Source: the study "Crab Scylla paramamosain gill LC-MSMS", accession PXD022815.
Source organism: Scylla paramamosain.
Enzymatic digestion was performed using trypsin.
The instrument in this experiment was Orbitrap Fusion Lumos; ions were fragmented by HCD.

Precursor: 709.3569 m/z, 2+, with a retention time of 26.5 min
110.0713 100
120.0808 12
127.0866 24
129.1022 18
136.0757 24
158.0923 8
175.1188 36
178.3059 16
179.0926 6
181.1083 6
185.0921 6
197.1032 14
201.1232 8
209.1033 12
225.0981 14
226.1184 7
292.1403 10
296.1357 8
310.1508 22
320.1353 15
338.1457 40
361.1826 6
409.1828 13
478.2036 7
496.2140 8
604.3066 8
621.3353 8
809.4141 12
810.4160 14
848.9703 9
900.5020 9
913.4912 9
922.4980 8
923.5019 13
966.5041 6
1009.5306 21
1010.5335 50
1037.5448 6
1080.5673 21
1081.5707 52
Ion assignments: 110.0713: imm H | 120.0808: imm F | 158.0923: y1-NH3 | 175.1188: y1 | 181.1083: int HA-CO | 185.0921: int SP | 197.1032: int SH-CO | 201.1232: int SL | 209.1033: int HA | 225.0981: int SH | 296.1357: int SHA | 310.1508: a3 | 320.1353: b3-H2O | 338.1457: b3 | 409.1828: b4 | 478.2036: b5-H2O | 496.2140: b5 | 604.3066: y5-NH3 | 621.3353: y5 | 809.4141: y7 | 922.4980: y8 | 1009.5306: y9 | 1080.5673: y10
Rank 1: (ac)-ASHASLTSPTTFR [almost certain]
Modifications: acetylation on the N-terminus | Formula: C61H96N18O21 | Precursor mass error: -0.3 ppm | Matched intensity: 59% | Protein: 2-oxo-4-hydroxy-4-carboxy-5-ureidoimidazoline decarboxylase (O3P69_011517, A0AAW0T759) | Location: 2-14 | Stretches of unproven order: A1-H3, T7-S8, P9-F12